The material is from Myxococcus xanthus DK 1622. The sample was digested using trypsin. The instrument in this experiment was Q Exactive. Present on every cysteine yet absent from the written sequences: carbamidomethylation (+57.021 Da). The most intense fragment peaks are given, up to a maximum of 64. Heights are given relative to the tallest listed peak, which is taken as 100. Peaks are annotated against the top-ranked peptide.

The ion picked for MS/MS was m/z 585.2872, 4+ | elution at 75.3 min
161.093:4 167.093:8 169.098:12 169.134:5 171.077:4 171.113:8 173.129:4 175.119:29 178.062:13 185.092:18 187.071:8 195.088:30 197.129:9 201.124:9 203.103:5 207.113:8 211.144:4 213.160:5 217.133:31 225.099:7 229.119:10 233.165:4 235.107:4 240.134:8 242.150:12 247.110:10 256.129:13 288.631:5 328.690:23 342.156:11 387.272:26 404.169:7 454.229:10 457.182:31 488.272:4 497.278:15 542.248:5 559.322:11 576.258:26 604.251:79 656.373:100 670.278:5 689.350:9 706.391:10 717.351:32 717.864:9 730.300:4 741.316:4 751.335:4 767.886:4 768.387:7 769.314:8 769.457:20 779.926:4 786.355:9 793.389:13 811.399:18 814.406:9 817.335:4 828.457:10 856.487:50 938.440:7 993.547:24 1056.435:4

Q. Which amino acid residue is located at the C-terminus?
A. Arginine [R].

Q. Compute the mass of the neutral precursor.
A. Result 2337.120 Da; calc: (m/z − 1.00728) × 4.

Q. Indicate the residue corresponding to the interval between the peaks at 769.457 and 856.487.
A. The residue matching the gap of 87.030 is serine (S), residue mass 87.032.

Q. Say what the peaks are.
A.
mz,ion
175.12,y_1
387.27,y_3
559.32,y_5
656.37,y_6
328.69,y_6 2+
769.46,y_7
856.49,y_8
993.55,y_9
497.28,y_9 2+
767.89,y_14 2+
811.40,y_15 2+
195.09,b_2
342.16,b_3
457.18,b_4
604.25,b_5
488.27,y_9-H2O 2+
786.36,b_7-H2O
167.09,a_2
576.26,a_5
173.13,int. IS-CO
201.12,int. IS
211.14,int. LP
213.16,int. VL
225.10,int. HS
768.39,y_14 2+ isotope

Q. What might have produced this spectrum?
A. GHFDFISTGGYYHSLPGDVLR (99%)

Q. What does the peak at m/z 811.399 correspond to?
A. m/z 811.399, ion y_15 2+, the last 15 residues (STGGYYHSLPGDVLR), charge 2+.

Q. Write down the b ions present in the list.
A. b2, b3, b4 and b5.

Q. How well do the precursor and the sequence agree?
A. Theoretical m/z 585.2867; mass error +0.8 ppm.

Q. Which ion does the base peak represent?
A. The ion observed at m/z 656.373 is y_6. It represents the last 6 residues (PGDVLR), charge 1+.